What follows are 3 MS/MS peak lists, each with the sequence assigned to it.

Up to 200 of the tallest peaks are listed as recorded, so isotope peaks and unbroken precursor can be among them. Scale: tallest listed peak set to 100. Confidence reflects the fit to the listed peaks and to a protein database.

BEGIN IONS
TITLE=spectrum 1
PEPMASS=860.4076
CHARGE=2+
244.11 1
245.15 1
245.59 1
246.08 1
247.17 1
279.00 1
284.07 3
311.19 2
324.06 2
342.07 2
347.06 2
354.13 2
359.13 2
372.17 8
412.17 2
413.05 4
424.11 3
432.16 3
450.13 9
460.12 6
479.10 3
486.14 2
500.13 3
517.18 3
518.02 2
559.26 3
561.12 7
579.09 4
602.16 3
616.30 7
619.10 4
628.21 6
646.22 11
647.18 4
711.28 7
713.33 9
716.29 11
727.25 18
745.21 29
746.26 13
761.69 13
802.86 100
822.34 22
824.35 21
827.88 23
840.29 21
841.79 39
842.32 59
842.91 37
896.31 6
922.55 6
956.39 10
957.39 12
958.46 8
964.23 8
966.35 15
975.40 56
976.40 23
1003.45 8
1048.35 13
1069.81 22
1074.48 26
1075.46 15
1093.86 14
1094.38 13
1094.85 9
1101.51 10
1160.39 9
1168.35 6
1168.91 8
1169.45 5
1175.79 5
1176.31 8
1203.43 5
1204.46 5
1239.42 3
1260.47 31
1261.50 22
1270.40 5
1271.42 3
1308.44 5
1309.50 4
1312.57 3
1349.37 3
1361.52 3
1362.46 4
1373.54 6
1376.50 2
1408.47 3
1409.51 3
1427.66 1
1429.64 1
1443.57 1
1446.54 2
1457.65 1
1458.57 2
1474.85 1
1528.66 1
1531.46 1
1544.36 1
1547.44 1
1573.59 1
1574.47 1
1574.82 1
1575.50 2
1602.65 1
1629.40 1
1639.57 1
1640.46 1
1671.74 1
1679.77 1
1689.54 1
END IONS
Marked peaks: 450.13 y4+ | 460.12 b5+ | 517.18 b6+ | 561.12 y5-H2O+ | 579.09 y5+ | 602.16 y10++ | 628.21 b7-H2O+ | 646.22 b7+ | 647.18 b7+ isotope | 727.25 b8-H2O+ | 745.21 b8+ | 746.26 b8+ isotope | 840.29 b9-H2O+ | 957.39 y8-H2O+ | 958.46 y8-H2O+ isotope | 975.40 y8+ | 976.40 y8+ isotope | 1074.48 y9+ | 1075.46 y9+ isotope | 1203.43 y10+ | 1204.46 y10+ isotope | 1260.47 y11+ | 1261.50 y11+ isotope | 1270.40 b12+ | 1271.42 b12+ isotope | 1373.54 y12+
Best hit: SSGDLGEVLPWESTDK 99%
Modified residues: none | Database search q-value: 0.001 | From protein: COPII coat assembly protein SEC16 (SEC16, P48415) | Taxon: Saccharomyces cerevisiae | Observed mass: 1718.801 Da

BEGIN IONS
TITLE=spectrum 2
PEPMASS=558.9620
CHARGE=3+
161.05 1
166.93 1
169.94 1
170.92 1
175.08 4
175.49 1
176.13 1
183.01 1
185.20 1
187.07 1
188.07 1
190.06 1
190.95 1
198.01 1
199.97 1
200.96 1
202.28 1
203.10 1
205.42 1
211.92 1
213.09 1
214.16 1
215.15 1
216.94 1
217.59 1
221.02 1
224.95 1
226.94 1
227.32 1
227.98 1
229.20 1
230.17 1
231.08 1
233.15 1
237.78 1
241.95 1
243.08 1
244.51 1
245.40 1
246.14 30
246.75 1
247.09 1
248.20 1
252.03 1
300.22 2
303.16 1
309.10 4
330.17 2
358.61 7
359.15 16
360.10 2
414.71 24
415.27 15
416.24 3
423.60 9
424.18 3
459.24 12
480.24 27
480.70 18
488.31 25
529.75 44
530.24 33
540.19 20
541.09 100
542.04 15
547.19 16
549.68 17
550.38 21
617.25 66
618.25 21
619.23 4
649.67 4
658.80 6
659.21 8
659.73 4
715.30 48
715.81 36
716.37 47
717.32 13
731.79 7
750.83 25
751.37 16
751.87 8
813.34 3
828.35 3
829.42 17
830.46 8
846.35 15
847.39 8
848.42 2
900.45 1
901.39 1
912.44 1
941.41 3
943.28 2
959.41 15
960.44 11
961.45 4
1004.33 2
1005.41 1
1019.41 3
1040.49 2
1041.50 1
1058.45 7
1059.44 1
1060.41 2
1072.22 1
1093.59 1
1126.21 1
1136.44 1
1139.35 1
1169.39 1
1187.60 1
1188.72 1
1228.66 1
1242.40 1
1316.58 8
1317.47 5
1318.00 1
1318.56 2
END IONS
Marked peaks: 246.14 y2+ | 358.61 y6++ | 359.15 y3+ | 360.10 y3+ isotope | 414.71 b9-H2O++ | 423.60 b9++ | 480.24 b10++ | 488.31 y4+ | 529.75 y10++ or b11++ | 617.25 y5+ or b6+ | 649.67 b13-H2O++ | 658.80 b13++ | 715.30 b14++ | 716.37 y6+ | 717.32 y6+ isotope | 750.83 b15++ | 828.35 b9-H2O+ | 829.42 y7+ | 830.46 y7+ isotope | 846.35 b9+ | 847.39 b9+ isotope | 941.41 b10-H2O+ | 959.41 b10+ | 960.44 b10+ isotope | 1316.58 b13+ | 1317.47 b13+ isotope
Best hit: MATDVVGTALVEELAR 99%
Modified residues: none | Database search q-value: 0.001 | From protein: Vacuolar aminopeptidase 1 (APE1, P14904) | Taxon: Saccharomyces cerevisiae | Observed mass: 1673.864 Da

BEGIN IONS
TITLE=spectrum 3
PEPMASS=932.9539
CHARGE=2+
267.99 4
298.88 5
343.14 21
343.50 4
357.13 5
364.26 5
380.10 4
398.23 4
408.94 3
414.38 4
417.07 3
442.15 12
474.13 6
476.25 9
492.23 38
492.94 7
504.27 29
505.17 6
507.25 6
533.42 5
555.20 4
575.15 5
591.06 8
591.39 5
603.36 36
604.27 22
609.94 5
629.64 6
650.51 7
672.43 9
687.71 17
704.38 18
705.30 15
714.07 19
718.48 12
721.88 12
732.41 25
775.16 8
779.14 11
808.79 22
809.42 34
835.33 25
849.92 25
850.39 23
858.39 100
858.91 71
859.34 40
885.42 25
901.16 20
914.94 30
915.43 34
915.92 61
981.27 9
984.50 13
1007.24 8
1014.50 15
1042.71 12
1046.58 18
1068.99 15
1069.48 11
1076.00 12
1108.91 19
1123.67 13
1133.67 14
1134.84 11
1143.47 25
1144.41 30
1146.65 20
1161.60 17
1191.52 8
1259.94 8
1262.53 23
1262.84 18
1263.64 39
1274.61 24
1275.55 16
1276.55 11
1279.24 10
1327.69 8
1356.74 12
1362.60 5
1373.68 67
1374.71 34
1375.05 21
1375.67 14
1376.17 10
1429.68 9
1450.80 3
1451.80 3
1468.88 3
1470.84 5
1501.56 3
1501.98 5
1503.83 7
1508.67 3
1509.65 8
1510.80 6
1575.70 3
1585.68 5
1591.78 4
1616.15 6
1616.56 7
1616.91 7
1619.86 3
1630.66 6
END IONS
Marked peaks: 357.13 b3+ | 364.26 y3+ | 474.13 y4-H2O+ | 476.25 a4+ | 492.23 y4+ | 504.27 b4+ | 505.17 b4+ isotope | 591.39 y5+ | 603.36 b5+ | 704.38 y6+ | 732.41 b6+ | 1133.67 y10+ | 1134.84 y10+ isotope | 1143.47 b10-H2O+ | 1161.60 b10+ | 1262.53 y11+ | 1274.61 b11+ | 1275.55 b11+ isotope | 1356.74 b12-NH3+ | 1373.68 b12+ | 1374.71 b12+ isotope | 1508.67 y13+ | 1616.91 b14+ | 1619.86 y14-NH3+
Best hit: DIQFVEDNSLLVQDVM 99%
Modified residues: none | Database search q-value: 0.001 | Observed mass: 1863.893 Da

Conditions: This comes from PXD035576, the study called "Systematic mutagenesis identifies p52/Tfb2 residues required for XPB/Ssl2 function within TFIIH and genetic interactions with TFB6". Sample: Saccharomyces cerevisiae. The digest was prepared with trypsin. Instrument: Orbitrap Eclipse. Low-resolution MS/MS; allow 0.5 m/z on fragment masses.